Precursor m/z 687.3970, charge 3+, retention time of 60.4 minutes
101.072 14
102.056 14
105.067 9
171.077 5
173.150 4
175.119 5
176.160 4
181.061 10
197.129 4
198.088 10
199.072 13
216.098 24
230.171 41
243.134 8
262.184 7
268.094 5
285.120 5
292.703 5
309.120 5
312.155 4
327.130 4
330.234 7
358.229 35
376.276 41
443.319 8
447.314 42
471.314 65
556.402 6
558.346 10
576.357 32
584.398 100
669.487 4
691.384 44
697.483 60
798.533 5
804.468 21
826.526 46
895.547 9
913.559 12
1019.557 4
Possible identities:
1. (tmt)-QLLLESQSQLDEAK(tmt) (confidence 0.99)
Mods: a TMT 6/10/11-plex tag on the N-terminus and a TMT 6/10/11-plex tag on K14
Molecular formula: C84[13C]8H156N20[15N]2O30
Calculated mass: 2059.1567 Da
Matched intensity: 88%
Observed mass: 2059.169 Da
Annotation: imm. Q 101.072; imm. E 102.056; internal SQ-H2O 198.088; internal SQ 216.098; whole tag 230.171; internal LE 243.134; a1 330.234; b1 358.229; y1 376.276; a2 443.319; y2 447.314; b2 471.314; a3 556.402; y3-H2O 558.346; y3 576.357; b3 584.398; a4 669.487; y4 691.384; b4 697.483; a5 798.533; y5 804.468; b5 826.526; b6-H2O 895.547; b6 913.559; y7 1019.557

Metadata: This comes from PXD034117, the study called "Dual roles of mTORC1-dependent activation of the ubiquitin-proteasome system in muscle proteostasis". Sample: Mus musculus. Recorded for this sample: material: skeletal muscle. Peptides were produced with trypsin as the protease. Instrument: Q Exactive HF.